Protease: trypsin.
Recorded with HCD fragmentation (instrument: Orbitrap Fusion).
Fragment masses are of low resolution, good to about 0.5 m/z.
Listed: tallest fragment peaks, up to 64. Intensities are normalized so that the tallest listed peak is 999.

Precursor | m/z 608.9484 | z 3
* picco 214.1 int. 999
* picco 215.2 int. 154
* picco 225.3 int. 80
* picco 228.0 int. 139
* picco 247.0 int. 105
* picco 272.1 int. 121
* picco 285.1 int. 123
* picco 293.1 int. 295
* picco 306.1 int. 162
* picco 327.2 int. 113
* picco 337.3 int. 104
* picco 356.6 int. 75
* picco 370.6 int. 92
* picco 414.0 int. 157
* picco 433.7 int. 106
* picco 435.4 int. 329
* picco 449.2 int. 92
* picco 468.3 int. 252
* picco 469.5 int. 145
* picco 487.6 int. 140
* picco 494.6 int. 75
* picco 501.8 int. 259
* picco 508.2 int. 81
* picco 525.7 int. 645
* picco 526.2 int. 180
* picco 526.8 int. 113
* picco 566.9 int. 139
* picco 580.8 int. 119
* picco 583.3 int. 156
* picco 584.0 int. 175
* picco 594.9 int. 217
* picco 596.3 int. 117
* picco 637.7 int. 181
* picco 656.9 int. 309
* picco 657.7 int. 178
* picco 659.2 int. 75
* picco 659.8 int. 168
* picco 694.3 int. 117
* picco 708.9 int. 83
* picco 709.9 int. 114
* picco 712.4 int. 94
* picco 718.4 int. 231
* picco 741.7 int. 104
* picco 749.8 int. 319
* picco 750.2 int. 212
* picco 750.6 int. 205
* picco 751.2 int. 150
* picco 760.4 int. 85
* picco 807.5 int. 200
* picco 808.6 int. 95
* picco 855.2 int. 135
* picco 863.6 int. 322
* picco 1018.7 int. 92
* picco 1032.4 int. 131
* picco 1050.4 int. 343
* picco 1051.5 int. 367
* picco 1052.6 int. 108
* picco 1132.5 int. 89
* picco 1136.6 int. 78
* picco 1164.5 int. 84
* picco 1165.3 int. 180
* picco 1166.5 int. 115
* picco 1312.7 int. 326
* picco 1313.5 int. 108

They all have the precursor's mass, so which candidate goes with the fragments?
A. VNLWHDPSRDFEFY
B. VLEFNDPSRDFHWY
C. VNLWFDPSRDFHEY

Answer C: VNLWFDPSRDFHEY.

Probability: 99%
Peak labels: b2 at 214.1 | y2-H2O at 293.1 | b3 at 327.2 | y6²⁺ at 433.7 | y7-H2O²⁺ at 468.3 | y8²⁺ at 525.7 | y9²⁺ at 583.3 | y10²⁺ at 656.9 | y11²⁺ at 749.8 | y13²⁺ at 863.6 | y8 at 1050.4 | y9 at 1165.3 | y9 isotope at 1166.5 | y10 at 1312.7 | y10 isotope at 1313.5